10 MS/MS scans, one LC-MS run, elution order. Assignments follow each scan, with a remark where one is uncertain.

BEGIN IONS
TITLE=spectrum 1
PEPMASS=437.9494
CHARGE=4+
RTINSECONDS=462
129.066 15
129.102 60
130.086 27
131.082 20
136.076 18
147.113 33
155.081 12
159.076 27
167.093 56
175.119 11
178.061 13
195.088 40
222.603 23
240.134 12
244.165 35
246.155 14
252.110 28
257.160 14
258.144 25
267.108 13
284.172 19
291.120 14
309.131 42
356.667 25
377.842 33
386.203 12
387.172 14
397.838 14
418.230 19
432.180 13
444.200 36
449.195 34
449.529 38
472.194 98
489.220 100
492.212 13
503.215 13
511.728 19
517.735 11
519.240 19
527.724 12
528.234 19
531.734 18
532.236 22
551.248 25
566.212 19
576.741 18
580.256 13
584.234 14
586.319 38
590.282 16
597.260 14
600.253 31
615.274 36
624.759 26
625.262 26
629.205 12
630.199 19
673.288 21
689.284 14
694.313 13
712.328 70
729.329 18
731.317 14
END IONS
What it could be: {"PGHLARDC[+57.0215]DHADEQK": 0.99}
Modifications: carbamidomethylation on C8
Mass error: -0.6 ppm
Backbone bonds with an ion: 9 of 14
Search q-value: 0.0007
Residues whose order the peaks leave open: L4-D9
Labelled peaks:
y1-H2O: 129.102
y1-NH3: 130.086
y1: 147.113
b2: 155.081
y2-H2O: 257.160
y2-NH3: 258.144
y3-H2O: 386.203
b10 3+: 387.172
b12 3+: 449.195
b12 3+ M+1: 449.529
b13 3+: 492.212
b9-NH3 2+: 503.215
b9 2+: 511.728
y4: 519.240
y13 3+: 532.236
y14 3+: 551.248
b10 2+: 580.256
y5: 590.282
b12 2+: 673.288
y12 2+: 729.329

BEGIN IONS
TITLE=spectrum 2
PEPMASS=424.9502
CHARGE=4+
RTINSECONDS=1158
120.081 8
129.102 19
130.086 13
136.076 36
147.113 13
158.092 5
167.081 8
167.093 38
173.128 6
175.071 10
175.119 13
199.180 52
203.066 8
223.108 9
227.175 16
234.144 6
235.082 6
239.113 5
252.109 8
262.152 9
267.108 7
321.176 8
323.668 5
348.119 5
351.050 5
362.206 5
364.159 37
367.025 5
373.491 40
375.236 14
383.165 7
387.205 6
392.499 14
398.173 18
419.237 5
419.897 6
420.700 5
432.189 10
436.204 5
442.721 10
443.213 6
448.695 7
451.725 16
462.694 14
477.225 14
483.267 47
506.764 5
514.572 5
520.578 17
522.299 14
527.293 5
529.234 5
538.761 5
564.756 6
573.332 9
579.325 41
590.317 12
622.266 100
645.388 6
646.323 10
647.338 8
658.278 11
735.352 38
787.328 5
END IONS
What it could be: {"HEERQDEH[+57.0215]GFISR": 0.75}
Labelled peaks:
imm. F: 120.081
y1-NH3: 158.092
y1: 175.119
a2: 239.113
y2: 262.152
b2: 267.108
b8 3+: 373.491
y3: 375.236
y6 2+: 387.205
b9 3+: 392.499
b6 2+: 398.173
y7-H2O 2+: 442.721
y7-NH3 2+: 443.213
y7 2+: 451.725
b7 2+: 462.694
y12 3+: 520.578
y4: 522.299
int ERQD: 529.234
y9-NH3 2+: 564.756
y5: 579.325

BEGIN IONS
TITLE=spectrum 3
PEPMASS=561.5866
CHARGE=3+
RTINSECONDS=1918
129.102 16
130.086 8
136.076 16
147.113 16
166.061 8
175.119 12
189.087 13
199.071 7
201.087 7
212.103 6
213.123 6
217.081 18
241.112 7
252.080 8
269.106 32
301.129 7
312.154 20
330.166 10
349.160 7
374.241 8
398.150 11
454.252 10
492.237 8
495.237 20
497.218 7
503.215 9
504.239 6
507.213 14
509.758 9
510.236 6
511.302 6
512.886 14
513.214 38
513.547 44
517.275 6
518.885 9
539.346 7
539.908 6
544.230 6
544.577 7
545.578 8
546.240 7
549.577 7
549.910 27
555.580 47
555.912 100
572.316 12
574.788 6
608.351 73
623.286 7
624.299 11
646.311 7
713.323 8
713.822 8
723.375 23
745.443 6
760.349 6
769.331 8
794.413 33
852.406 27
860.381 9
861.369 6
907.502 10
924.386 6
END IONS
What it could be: unknown

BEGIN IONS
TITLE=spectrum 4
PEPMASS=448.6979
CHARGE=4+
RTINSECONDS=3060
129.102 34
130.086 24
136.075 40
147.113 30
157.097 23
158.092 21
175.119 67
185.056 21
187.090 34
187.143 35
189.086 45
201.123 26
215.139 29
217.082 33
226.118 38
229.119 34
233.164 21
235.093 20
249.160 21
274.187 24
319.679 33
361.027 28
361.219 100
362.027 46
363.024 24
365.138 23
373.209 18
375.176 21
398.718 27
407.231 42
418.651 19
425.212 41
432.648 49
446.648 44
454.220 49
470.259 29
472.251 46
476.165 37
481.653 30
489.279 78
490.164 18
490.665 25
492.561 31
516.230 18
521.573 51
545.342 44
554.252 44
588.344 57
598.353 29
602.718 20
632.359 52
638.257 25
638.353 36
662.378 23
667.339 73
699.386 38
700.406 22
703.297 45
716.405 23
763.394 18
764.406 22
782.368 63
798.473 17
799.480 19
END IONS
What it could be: {"DNSDFGAPHPQVQSVR with a calcium ion in place of two protons (+37.947 Da) (unlocalised)": 0.90}
Labelled peaks:
y1-NH3: 158.092
y1: 175.119
int GAP: 226.118
y2: 274.187
y3: 361.219
y7-NH3 2+: 398.718
y7 2+: 407.231
y4-NH3: 472.251
b9-NH3 2+: 481.653
y4: 489.279
b9 2+: 490.164
y13 3+: 492.561
y14 3+: 521.573
y5: 588.344
b11 2+: 602.718
y6: 716.405

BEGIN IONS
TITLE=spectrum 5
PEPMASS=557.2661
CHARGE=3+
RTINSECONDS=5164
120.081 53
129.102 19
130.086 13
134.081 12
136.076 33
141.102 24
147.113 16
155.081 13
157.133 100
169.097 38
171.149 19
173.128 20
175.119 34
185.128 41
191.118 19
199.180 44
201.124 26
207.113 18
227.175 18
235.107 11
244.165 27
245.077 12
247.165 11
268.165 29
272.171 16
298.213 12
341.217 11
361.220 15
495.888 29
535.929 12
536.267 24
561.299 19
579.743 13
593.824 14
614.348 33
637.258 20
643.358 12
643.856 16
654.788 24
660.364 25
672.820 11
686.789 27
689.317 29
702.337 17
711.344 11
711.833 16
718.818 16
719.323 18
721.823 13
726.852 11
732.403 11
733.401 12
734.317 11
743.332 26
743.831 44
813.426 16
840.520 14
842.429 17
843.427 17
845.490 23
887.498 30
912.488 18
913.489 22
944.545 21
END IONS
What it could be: no reliable match

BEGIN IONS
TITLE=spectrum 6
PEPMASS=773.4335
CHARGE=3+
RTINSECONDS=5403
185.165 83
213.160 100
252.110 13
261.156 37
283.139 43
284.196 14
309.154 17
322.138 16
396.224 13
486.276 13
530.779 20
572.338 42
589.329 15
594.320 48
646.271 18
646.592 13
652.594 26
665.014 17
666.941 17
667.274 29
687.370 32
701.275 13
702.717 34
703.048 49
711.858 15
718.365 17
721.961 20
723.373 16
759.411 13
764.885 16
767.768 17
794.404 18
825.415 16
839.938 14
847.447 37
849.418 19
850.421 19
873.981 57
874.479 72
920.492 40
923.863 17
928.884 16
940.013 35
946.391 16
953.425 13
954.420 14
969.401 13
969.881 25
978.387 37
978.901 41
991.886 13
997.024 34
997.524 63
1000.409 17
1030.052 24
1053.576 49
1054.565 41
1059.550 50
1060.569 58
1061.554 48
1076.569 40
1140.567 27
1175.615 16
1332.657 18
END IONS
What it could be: {"LVINGKPITIFQERDPTNIK with a sodium ion in place of a proton (+21.982 Da) (unlocalised)": 0.40}
Labelled peaks:
a2: 185.165
b2: 213.160
y5: 572.338
y6: 687.370
y18 3+: 702.717
y18 3+ M+1: 703.048
precursor-NH3 3+: 767.768
y14 2+: 847.447
b15 2+: 873.981
b15 2+ M+1: 874.479
y16 2+: 940.013
y17 2+: 997.024
y17 2+ M+1: 997.524
b18 2+: 1030.052
y18 2+: 1053.576

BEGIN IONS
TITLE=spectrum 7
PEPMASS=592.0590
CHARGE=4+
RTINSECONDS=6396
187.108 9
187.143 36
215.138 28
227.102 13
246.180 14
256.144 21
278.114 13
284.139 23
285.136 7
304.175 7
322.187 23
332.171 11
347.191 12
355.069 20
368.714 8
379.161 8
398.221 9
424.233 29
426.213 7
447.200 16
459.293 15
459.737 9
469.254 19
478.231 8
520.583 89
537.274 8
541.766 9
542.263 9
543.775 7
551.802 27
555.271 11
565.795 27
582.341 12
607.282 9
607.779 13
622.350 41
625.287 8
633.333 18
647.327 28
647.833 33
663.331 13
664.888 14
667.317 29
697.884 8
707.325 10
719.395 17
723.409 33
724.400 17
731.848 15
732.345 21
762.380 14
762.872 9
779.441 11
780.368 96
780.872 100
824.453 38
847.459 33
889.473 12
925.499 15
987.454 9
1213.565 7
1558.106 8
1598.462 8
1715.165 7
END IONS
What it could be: {"AIHFIHQPWYFTTTYNVVK": 0.99}
Modifications: none
Mass error: +0.6 ppm
Backbone bonds with an ion: 13 of 18
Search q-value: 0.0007
Residues whose order the peaks leave open: A1-H3, P8-W9, N16-V17, V18-K19
Labelled peaks:
y2: 246.180
b3-H2O: 304.175
b3: 322.187
int TYN: 379.161
int IHF: 398.221
b7 2+: 424.233
int PWY: 447.200
y4: 459.293
b4: 469.254
int TYNV: 478.231
b9 2+: 565.795
b5: 582.341
y5: 622.350
b10 2+: 647.327
b10 2+ M+1: 647.833
b6: 719.395
y6: 723.409
b12-H2O 2+: 762.380
b12-NH3 2+: 762.872
y7: 824.453
b7: 847.459
y8: 925.499

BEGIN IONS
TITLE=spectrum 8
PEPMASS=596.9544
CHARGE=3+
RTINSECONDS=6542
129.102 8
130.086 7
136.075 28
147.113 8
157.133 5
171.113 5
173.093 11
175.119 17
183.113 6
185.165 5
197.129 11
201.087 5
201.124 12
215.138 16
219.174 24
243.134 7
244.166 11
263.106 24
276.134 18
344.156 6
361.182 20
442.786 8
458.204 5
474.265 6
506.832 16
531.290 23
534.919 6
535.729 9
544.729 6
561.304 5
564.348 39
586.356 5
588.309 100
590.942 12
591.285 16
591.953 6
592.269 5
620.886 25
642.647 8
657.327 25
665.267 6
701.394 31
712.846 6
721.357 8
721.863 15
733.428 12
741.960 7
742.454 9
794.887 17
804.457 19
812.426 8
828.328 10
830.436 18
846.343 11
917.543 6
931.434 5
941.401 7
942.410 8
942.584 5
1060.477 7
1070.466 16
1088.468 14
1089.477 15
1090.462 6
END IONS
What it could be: not identified

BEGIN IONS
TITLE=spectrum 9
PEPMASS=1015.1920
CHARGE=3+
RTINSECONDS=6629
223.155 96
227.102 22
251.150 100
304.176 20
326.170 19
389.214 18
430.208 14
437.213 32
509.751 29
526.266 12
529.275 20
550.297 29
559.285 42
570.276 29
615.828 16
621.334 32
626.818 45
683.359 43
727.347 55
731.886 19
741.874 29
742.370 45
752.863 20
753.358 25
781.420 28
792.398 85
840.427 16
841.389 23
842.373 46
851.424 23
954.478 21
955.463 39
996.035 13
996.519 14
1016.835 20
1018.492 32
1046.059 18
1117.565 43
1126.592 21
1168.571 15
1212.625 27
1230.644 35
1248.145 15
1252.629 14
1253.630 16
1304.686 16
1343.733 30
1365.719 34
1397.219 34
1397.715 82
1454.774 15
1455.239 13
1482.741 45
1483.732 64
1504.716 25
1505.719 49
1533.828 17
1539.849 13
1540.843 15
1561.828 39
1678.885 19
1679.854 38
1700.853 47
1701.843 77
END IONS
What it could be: no confident match

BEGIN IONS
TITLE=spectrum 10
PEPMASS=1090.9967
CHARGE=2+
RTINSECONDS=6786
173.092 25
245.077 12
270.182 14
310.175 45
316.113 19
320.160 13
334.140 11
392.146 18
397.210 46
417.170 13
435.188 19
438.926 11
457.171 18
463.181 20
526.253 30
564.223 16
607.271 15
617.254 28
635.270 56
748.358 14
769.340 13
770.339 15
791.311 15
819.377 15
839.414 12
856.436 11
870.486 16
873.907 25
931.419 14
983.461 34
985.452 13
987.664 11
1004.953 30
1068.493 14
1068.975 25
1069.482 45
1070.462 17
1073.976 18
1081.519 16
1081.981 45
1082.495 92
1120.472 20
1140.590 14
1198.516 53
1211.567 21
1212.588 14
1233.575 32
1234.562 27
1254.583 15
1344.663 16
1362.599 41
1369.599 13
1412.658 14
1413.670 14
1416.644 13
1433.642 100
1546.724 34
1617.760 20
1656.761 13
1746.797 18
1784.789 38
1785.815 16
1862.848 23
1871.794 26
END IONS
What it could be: {"TAFDEAIAELDTLNEESYK with a sodium ion in place of a proton (+21.982 Da) (unlocalised)": 0.90}
Labelled peaks:
b2: 173.092
int DE: 245.077
y2: 310.175
int DEA: 316.113
b3: 320.160
int AFD: 334.140
int FDE: 392.146
y3: 397.210
b4-H2O: 417.170
b4: 435.188
int AFDE: 463.181
y4: 526.253
b5: 564.223
a6: 607.271
b6-H2O: 617.254
b6: 635.270
b7: 748.358
y6: 769.340
b8: 819.377
y15 2+: 873.907
y16 2+: 931.419
y8: 983.461
y17 2+: 1004.953
precursor-H2O 2+: 1081.981
precursor-NH3 2+: 1082.495
y9: 1120.472
b11: 1198.516
y10: 1233.575
y11: 1362.599
b13: 1412.658
b13 M+1: 1413.670
y12: 1433.642
y13: 1546.724
y14: 1617.760
y15: 1746.797
b16: 1784.789
b17: 1871.794

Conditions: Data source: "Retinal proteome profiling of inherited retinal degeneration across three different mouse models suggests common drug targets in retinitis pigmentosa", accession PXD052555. Sample species: Mus musculus. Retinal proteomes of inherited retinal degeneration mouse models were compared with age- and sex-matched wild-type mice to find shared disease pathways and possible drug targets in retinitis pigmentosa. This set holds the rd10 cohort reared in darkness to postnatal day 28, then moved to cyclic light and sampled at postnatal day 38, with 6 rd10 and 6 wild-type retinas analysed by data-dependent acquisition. Frozen retinas ground in liquid nitrogen, lysed in SDC buffer, reduced with TCEP, alkylated with chloroacetamide, digested with Lys-C and trypsin, desalted on C18; label-free DDA LC-MS/MS on Q Exactive, MaxQuant/MaxLFQ quantification. Experimental condition: material: retina; genotype: Pde6b rd10 homozygous; health: retinitis pigmentosa model; time: postnatal day 38; setting: dark rearing to postnatal day 28, then cyclic light rearing for 9 days; sex: male. Cleaved with trypsin. For these measurements the instrument was Q Exactive and fragmentation was done by HCD.